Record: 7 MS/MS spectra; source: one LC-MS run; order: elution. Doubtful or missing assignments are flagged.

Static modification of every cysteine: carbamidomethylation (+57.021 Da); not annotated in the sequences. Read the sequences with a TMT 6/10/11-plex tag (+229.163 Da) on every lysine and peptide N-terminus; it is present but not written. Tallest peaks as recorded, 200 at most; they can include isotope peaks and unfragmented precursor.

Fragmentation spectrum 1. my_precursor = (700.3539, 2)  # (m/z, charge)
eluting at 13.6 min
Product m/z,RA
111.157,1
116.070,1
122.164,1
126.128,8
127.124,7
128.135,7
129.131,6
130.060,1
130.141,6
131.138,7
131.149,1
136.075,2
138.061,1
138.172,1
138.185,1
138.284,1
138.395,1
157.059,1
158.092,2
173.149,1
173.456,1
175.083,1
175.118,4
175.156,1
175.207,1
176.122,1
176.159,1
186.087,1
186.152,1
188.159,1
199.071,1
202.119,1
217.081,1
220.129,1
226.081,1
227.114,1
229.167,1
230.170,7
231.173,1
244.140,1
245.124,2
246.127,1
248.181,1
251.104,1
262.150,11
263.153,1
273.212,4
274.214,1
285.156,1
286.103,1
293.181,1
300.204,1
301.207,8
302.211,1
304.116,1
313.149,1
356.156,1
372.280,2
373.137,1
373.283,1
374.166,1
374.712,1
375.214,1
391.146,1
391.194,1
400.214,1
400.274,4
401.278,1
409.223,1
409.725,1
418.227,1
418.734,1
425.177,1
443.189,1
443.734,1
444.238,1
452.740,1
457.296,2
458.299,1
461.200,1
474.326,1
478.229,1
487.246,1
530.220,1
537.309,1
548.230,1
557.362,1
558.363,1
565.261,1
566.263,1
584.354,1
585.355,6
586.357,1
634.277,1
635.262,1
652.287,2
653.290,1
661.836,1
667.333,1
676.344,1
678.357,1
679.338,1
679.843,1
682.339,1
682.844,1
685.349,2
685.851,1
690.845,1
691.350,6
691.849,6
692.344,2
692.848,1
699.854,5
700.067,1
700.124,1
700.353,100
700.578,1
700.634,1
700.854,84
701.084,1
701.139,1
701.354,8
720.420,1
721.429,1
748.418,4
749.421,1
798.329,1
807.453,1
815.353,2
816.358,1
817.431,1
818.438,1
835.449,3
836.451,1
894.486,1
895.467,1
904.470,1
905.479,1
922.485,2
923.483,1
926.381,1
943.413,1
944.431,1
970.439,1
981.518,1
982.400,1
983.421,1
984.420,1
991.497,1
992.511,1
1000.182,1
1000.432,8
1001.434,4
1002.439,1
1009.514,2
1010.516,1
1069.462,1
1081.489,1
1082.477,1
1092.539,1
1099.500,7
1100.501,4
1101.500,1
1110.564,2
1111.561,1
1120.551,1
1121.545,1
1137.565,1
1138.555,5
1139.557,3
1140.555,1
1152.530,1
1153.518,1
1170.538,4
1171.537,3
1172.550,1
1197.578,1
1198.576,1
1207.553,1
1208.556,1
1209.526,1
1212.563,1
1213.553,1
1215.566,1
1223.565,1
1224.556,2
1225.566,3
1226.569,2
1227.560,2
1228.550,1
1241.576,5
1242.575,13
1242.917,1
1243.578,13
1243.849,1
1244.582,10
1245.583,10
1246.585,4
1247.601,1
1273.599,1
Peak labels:
175.118  y1
262.150  y2
391.194  y3
478.229  y4
565.261  y5
652.287  y6
815.353  y7
943.413  y8
1000.432  y9
1099.500  y10
301.207  b1
400.274  b2
457.296  b3
585.355  b4
748.418  b5
835.449  b6
922.485  b7
1009.514  b8
1138.555  b9
158.092  y1-17
244.140  y2-18
245.124  y2-17
374.166  y3-17
461.200  y4-17
548.230  y5-17
634.277  y6-18
635.262  y6-17
798.329  y7-17
926.381  y8-17
1081.489  y10-18
1082.477  y10-17
817.431  b6-18
904.470  b7-18
991.497  b8-18
1120.551  b9-18
273.212  a1
372.280  a2
557.362  a4
720.420  a5
807.453  a6
894.486  a7
981.518  a8
1110.564  a9
691.350  precursor-18^2
691.849  precursor-17^2
700.353  precursor^2
186.087  GQ internal
199.071  SE-18 internal
217.081  SE internal
251.104  YS internal
285.156  VGQ internal
286.103  SSE-18 internal
304.116  SSE internal
391.146  SSSE internal
136.075  imm(Y)
230.170  whole tag
126.128  reporter
127.124  reporter
128.135  reporter
129.131  reporter
130.141  reporter
131.138  reporter
131.149  reporter
176.122  y1 M+1
231.173  whole tag M+1
246.127  y2-17 M+1
263.153  y2 M+1
274.214  a1 M+1
302.211  b1 M+1
373.283  a2 M+1
401.278  b2 M+1
458.299  b3 M+1
558.363  a4 M+1
566.263  y5 M+1
586.357  b4 M+1
653.290  y6 M+1
692.344  precursor-17^2 M+1
692.848  precursor-17^2 M+2
700.854  precursor^2 M+1
701.354  precursor^2 M+2
721.429  a5 M+1
749.421  b5 M+1
816.358  y7 M+1
818.438  b6-18 M+1
836.451  b6 M+1
905.479  b7-18 M+1
923.483  b7 M+1
1001.434  y9 M+1
1002.439  y9 M+2
1010.516  b8 M+1
1100.501  y10 M+1
1101.500  y10 M+2
1111.561  a9 M+1
1121.545  b9-18 M+1
1139.557  b9 M+1
1140.555  b9 M+2
Call: AVGQYSSSESR [99%]

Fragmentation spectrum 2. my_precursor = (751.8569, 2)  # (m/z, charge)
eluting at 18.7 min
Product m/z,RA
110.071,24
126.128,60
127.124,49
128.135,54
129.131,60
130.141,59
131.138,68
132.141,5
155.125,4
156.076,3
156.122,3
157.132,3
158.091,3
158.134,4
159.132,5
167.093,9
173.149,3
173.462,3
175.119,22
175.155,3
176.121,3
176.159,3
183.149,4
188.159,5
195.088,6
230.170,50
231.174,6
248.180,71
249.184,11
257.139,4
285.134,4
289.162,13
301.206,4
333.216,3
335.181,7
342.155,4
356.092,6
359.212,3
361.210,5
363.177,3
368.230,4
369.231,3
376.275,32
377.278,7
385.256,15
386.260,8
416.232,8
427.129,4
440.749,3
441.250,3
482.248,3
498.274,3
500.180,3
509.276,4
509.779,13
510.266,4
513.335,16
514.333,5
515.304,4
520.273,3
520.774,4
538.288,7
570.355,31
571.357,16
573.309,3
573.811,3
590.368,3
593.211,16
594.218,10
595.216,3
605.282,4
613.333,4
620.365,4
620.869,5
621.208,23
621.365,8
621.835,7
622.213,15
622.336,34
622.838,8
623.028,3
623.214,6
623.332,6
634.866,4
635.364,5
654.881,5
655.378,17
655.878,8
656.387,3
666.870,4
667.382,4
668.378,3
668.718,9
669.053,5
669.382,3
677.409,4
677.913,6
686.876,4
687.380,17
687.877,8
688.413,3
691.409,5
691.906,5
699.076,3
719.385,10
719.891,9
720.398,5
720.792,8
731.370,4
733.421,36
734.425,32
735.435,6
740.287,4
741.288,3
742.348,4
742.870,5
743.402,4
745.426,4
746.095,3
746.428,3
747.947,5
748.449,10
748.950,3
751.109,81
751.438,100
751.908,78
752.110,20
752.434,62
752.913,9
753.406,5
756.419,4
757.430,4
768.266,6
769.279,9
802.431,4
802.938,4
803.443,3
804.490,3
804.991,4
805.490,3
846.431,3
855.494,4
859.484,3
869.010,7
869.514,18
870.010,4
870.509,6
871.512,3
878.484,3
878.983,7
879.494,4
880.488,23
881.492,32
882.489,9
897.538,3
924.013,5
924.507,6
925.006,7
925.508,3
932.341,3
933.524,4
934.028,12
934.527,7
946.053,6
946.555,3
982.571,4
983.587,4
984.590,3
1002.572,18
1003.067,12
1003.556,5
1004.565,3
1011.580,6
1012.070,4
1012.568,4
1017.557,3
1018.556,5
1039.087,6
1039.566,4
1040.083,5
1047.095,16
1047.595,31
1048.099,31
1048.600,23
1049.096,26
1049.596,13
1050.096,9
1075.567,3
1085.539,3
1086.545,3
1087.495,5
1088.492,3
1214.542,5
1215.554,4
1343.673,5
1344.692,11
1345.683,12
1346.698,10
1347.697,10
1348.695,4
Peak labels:
175.119  y1
289.162  y2
301.206  b1
416.232  b2
1214.542  b8
158.091  y1-17
110.071  imm(H)
230.170  whole tag
126.128  reporter
127.124  reporter
128.135  reporter
129.131  reporter
130.141  reporter
131.138  reporter
132.141  reporter M+1
176.121  y1 M+1
231.174  whole tag M+1
1215.554  b8 M+1
Call: ADWHSCLDNR [80%]

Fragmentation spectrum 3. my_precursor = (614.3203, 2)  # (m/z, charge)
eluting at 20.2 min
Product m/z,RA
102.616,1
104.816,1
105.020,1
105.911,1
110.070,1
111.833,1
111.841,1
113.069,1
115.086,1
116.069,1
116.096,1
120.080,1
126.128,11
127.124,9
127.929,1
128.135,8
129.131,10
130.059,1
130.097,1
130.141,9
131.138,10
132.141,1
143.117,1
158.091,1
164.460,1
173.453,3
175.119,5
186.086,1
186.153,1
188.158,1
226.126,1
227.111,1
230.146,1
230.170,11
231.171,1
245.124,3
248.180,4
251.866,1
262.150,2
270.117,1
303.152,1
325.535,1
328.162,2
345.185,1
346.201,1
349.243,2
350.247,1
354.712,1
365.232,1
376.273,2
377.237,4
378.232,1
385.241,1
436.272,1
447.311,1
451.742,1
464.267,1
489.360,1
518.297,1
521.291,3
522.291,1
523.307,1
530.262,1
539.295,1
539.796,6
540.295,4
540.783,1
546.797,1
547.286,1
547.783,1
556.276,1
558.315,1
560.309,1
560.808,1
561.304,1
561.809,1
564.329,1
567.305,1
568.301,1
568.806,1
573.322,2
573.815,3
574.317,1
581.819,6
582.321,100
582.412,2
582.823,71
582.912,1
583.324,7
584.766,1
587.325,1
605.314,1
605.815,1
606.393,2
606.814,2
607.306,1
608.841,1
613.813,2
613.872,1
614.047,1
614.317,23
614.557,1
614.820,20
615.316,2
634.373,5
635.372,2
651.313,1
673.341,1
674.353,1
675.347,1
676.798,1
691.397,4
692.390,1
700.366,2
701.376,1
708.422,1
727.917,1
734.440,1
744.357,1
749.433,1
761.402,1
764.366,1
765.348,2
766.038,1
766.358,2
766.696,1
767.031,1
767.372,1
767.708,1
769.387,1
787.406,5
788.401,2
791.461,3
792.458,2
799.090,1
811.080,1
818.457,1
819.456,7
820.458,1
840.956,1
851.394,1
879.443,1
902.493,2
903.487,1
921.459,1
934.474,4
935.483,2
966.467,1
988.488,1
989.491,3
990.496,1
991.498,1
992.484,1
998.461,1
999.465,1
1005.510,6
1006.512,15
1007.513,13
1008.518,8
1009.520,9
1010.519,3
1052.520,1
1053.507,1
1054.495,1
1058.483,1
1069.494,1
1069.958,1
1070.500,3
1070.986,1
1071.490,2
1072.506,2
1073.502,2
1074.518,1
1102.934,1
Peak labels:
175.119  y1
262.150  y2
764.366  y7
851.394  y8
377.237  b1
464.267  b2
521.291  b3
634.373  b4
691.397  b5
819.456  b6
1053.507  b8
158.091  y1-17
245.124  y2-17
345.185  y3-64
700.366  y7-64
787.406  y8-64
902.493  b7-64
349.243  a1
436.272  a2
791.461  a6
582.321  precursor-64^2
605.314  precursor-18^2
614.317  precursor^2
120.080  imm(F)
230.170  whole tag
126.128  reporter
127.124  reporter
128.135  reporter
129.131  reporter
130.141  reporter
131.138  reporter
132.141  reporter M+1
231.171  whole tag M+1
350.247  a1 M+1
522.291  b3 M+1
582.823  precursor-64^2 M+1
583.324  precursor-64^2 M+2
605.815  precursor-18^2 M+1
614.820  precursor^2 M+1
615.316  precursor^2 M+2
635.372  b4 M+1
701.376  y7-64 M+1
792.458  a6 M+1
820.458  b6 M+1
Call: FSGLGQM(ox)SR [90%]

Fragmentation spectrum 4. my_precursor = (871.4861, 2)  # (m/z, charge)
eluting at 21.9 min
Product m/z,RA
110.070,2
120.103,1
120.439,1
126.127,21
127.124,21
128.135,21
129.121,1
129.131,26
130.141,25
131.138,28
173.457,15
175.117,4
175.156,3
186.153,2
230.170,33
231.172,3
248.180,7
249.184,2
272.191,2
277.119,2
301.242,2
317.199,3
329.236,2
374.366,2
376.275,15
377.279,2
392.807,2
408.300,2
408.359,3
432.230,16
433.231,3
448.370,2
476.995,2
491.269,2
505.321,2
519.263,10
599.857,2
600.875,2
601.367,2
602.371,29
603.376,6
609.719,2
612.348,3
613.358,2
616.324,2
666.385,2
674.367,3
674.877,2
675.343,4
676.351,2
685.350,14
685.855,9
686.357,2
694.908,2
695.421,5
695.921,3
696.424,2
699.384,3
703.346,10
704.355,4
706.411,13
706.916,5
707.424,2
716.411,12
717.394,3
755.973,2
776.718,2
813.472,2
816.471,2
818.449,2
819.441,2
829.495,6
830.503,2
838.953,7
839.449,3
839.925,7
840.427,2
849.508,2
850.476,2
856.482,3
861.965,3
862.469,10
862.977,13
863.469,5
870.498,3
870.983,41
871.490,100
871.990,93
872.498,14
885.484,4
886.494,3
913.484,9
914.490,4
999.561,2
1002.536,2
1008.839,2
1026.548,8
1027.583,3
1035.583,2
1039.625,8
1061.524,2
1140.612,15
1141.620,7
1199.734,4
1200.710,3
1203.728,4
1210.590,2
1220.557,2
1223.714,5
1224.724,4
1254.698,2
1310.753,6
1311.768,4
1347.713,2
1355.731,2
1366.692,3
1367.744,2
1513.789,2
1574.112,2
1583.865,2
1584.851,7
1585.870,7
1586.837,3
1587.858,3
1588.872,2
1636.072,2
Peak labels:
376.275  y1
505.321  y2
602.371  y3
716.411  y4
829.495  y5
1039.625  y7
1223.714  y9
1310.753  y10
317.199  b1
432.230  b2
519.263  b3
616.324  b4
703.346  b5
913.484  b7
1026.548  b8
1140.612  b9
1366.692  b11
699.384  y4-17
491.269  a3
885.484  a7
862.469  precursor-18^2
862.977  precursor-17^2
871.490  precursor^2
230.170  whole tag
126.127  reporter
127.124  reporter
128.135  reporter
129.131  reporter
130.141  reporter
131.138  reporter
231.172  whole tag M+1
377.279  y1 M+1
433.231  b2 M+1
603.376  y3 M+1
704.355  b5 M+1
830.503  y5 M+1
871.990  precursor^2 M+1
872.498  precursor^2 M+2
886.494  a7 M+1
914.490  b7 M+1
1141.620  b9 M+1
1224.724  y9 M+1
Call: SDSPSPILNPEK [99%]

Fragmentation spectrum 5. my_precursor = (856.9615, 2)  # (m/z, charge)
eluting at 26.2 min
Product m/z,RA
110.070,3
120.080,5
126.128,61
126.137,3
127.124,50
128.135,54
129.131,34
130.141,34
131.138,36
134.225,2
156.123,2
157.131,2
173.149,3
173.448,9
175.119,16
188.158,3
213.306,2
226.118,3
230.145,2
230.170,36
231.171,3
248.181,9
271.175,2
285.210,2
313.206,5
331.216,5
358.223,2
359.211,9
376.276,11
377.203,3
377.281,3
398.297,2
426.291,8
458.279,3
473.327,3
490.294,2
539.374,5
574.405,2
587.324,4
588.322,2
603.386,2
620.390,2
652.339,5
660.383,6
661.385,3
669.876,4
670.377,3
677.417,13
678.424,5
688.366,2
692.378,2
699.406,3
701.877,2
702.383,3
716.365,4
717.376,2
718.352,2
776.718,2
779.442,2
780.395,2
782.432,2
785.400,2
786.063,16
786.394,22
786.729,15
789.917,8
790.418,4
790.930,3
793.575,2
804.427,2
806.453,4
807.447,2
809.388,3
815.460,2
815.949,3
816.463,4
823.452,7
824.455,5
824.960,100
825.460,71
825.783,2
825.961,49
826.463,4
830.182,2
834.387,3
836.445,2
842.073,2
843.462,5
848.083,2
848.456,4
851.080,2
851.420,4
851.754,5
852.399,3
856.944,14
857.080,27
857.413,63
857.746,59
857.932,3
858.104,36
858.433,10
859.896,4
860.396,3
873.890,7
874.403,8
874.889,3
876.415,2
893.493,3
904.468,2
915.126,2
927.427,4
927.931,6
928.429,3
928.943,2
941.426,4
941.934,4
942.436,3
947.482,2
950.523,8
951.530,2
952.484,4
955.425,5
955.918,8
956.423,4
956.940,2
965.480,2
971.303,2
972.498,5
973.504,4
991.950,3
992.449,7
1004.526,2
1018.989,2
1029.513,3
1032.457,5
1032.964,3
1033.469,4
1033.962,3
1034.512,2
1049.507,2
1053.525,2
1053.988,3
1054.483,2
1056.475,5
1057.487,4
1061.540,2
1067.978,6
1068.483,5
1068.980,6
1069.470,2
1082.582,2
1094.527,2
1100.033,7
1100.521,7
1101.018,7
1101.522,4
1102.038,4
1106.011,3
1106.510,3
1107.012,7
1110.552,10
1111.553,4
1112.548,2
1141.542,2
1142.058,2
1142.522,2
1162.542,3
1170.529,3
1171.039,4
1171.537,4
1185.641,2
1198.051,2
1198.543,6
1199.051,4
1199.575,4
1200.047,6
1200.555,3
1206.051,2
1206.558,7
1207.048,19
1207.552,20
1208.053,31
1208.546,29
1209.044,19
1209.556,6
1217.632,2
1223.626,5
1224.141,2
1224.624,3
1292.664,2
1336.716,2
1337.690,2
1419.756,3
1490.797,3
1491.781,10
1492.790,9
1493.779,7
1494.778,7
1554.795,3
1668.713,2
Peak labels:
376.276  y1
620.390  y3
677.417  y4
806.453  y5
893.493  y6
950.523  y7
1110.552  y8
1223.626  y9
1336.716  y10
377.203  b1
490.294  b2
603.386  b3
660.383  y4-17
426.291  b2-64
539.374  b3-64
699.406  b4-64
843.462  b6-64
972.498  b7-64
824.960  precursor-64^2
848.456  precursor-17^2
120.080  imm(F)
230.170  whole tag
126.128  reporter
127.124  reporter
128.135  reporter
129.131  reporter
130.141  reporter
131.138  reporter
231.171  whole tag M+1
377.281  y1 M+1
661.385  y4-17 M+1
678.424  y4 M+1
825.460  precursor-64^2 M+1
825.961  precursor-64^2 M+2
826.463  precursor-64^2 M+3
951.530  y7 M+1
973.504  b7-64 M+1
1111.553  y8 M+1
1112.548  y8 M+2
1224.624  y9 M+1
Call: M(ox)LICGSEGPFK [90%]

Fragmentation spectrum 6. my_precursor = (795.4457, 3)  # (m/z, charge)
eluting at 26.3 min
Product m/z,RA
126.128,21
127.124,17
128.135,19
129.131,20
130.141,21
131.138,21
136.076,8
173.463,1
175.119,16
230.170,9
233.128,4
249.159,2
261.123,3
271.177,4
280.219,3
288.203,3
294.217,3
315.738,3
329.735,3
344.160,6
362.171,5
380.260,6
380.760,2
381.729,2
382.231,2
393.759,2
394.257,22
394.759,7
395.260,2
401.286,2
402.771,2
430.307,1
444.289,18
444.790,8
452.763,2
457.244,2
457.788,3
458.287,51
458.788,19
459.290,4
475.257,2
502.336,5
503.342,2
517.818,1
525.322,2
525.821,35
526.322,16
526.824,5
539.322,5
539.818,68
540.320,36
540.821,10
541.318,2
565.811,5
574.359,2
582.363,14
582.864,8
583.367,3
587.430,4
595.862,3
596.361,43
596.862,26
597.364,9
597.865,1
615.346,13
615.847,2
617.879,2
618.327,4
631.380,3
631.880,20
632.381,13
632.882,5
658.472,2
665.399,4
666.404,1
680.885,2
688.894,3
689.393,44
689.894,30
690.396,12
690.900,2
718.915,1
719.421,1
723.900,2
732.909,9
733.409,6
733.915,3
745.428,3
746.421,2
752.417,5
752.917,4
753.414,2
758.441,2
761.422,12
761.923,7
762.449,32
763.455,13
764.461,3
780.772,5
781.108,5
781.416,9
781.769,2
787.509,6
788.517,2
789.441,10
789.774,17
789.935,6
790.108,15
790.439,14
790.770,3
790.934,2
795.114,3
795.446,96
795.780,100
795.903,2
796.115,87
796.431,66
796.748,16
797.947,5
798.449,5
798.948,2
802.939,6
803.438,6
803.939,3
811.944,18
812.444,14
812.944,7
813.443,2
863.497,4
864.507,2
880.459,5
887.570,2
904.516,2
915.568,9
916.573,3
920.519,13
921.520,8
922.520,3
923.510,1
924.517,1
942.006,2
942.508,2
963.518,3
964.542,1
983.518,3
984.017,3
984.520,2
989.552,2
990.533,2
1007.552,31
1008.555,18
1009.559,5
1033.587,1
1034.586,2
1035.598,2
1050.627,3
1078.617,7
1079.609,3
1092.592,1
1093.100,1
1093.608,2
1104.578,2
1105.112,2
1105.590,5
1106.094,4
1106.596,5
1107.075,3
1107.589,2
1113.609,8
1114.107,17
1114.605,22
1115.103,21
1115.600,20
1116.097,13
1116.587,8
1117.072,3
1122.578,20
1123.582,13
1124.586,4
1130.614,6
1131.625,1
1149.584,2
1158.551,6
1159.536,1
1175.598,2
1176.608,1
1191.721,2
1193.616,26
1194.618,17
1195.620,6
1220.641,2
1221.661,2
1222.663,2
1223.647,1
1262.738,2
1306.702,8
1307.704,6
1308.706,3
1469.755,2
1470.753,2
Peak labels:
175.119  y1
288.203  y2
401.286  y3
502.336  y4
665.399  y5
762.449  y6
381.729  y6^2
863.497  y7
920.519  y8
1007.552  y9
1122.578  y10
1193.616  y11
1306.702  y12
1469.755  y13
587.430  b1
294.217  b1^2
658.472  b2
329.735  b2^2
787.509  b3
394.257  b3^2
915.568  b4
458.287  b4^2
539.818  b5^2
1191.721  b6
596.361  b6^2
631.880  b7^2
689.393  b8^2
732.909  b9^2
761.422  b10^2
811.944  b11^2
942.006  b13^2
271.177  y2-17
745.428  y6-17
990.533  y9-17
1104.578  y10-18
1175.598  y11-18
680.885  b8-17^2
723.900  b9-18^2
752.417  b10-18^2
802.939  b11-18^2
983.518  b14-18^2
887.570  a4
789.441  precursor-18^3
789.774  precursor-17^3
795.446  precursor^3
233.128  PY-28 internal
261.123  PY internal
344.160  TPY-18 internal
362.171  TPY internal
475.257  PYTI internal
136.076  imm(Y)
230.170  whole tag
126.128  reporter
127.124  reporter
128.135  reporter
129.131  reporter
130.141  reporter
131.138  reporter
382.231  y6^2 M+1
394.759  b3^2 M+1
395.260  b3^2 M+2
458.788  b4^2 M+1
459.290  b4^2 M+2
503.342  y4 M+1
540.320  b5^2 M+1
540.821  b5^2 M+2
541.318  b5^2 M+3
596.862  b6^2 M+1
597.364  b6^2 M+2
597.865  b6^2 M+3
632.381  b7^2 M+1
632.882  b7^2 M+2
666.404  y5 M+1
689.894  b8^2 M+1
690.396  b8^2 M+2
690.900  b8^2 M+3
733.409  b9^2 M+1
733.915  b9^2 M+2
752.917  b10-18^2 M+1
753.414  b10-18^2 M+2
761.923  b10^2 M+1
763.455  y6 M+1
764.461  y6 M+2
788.517  b3 M+1
790.108  precursor-17^3 M+1
790.439  precursor-17^3 M+2
790.770  precursor-17^3 M+3
795.780  precursor^3 M+1
796.115  precursor^3 M+2
803.438  b11-18^2 M+1
803.939  b11-18^2 M+2
812.444  b11^2 M+1
812.944  b11^2 M+2
813.443  b11^2 M+3
864.507  y7 M+1
916.573  b4 M+1
921.520  y8 M+1
922.520  y8 M+2
942.508  b13^2 M+1
984.017  b14-18^2 M+1
984.520  b14-18^2 M+2
1008.555  y9 M+1
1009.559  y9 M+2
1123.582  y10 M+1
1124.586  y10 M+2
1176.608  y11-18 M+1
1194.618  y11 M+1
1195.620  y11 M+2
1307.704  y12 M+1
1308.706  y12 M+2
1470.753  y13 M+1
Call: KAEQYLADSGTPYTIIR [99%]

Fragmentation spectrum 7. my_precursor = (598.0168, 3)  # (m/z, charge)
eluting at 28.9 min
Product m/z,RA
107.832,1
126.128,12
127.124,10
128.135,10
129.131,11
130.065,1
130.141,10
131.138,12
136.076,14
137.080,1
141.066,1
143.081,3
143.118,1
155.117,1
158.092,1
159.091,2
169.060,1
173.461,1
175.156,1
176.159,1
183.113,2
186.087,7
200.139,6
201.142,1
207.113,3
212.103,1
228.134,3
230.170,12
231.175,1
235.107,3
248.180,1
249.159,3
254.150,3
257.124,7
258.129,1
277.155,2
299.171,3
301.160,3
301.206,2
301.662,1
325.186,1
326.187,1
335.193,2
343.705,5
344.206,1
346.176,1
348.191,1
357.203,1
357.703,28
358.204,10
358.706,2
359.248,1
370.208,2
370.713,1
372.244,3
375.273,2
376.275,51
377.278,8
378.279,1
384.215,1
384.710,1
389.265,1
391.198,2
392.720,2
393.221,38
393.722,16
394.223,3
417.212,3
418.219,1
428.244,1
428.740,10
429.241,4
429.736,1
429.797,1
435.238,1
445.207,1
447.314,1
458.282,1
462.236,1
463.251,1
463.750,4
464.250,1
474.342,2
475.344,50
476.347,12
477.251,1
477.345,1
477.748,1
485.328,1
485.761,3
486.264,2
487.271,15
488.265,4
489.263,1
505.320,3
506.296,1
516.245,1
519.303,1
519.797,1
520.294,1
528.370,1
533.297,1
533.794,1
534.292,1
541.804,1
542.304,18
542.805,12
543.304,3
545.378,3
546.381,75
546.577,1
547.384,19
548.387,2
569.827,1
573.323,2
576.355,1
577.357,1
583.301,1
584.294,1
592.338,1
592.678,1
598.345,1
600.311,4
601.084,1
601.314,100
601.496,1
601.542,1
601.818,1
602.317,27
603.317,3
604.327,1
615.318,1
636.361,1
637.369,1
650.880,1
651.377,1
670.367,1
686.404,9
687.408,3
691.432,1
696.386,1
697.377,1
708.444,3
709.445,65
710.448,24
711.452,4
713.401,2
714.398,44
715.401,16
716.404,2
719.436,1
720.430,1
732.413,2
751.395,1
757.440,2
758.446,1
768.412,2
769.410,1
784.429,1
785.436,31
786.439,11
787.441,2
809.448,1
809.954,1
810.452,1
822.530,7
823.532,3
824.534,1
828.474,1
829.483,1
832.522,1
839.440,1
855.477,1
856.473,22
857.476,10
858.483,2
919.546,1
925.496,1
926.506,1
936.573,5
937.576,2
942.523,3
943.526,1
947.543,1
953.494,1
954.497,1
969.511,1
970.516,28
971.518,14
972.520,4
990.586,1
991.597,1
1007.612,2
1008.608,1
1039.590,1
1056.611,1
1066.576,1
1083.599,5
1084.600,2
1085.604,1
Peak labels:
376.275  y1
475.344  y2
546.381  y3
709.445  y4
822.530  y5
936.573  y6
1007.612  y7
301.206  b1
372.244  b2
487.271  b3
601.314  b4
714.398  b5
785.436  b6
856.473  b7
970.516  b8
1083.599  b9
359.248  y1-17
528.370  y3-18
691.432  y4-18
919.546  y6-17
990.586  y7-17
583.301  b4-18
696.386  b5-18
697.377  b5-17
768.412  b6-17
839.440  b7-17
953.494  b8-17
1066.576  b9-17
573.323  a4
686.404  a5
757.440  a6
828.474  a7
942.523  a8
592.338  precursor-17^3
143.081  AA internal
158.092  AN-28 internal
186.087  AN internal
200.139  NI-28 internal
207.113  YA-28 internal
228.134  NI internal
235.107  YA internal
249.159  LY-28 internal
257.124  AAN internal
277.155  LY internal
299.171  NIA internal
348.191  LYA internal
370.208  NIAA internal
391.198  NLY internal
462.236  ANLY internal
136.076  imm(Y)
230.170  whole tag
126.128  reporter
127.124  reporter
128.135  reporter
129.131  reporter
130.141  reporter
131.138  reporter
137.080  imm(Y) M+1
201.142  NI-28 internal M+1
231.175  whole tag M+1
258.129  AAN internal M+1
377.278  y1 M+1
378.279  y1 M+2
476.347  y2 M+1
547.384  y3 M+1
548.387  y3 M+2
592.678  precursor-17^3 M+1
687.408  a5 M+1
710.448  y4 M+1
711.452  y4 M+2
715.401  b5 M+1
716.404  b5 M+2
758.446  a6 M+1
769.410  b6-17 M+1
786.439  b6 M+1
787.441  b6 M+2
823.532  y5 M+1
824.534  y5 M+2
829.483  a7 M+1
857.476  b7 M+1
858.483  b7 M+2
937.576  y6 M+1
943.526  a8 M+1
954.497  b8-17 M+1
971.518  b8 M+1
972.520  b8 M+2
991.597  y7-17 M+1
1008.608  y7 M+1
1084.600  b9 M+1
1085.604  b9 M+2
Call: AADNIAANLYAVK [99%]

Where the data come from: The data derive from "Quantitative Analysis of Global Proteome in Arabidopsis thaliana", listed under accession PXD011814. The analysed material came from Arabidopsis thaliana. Sample details: material: seedling. Digested with trypsin. Mass spectrometer Q Exactive, fragmentation HCD.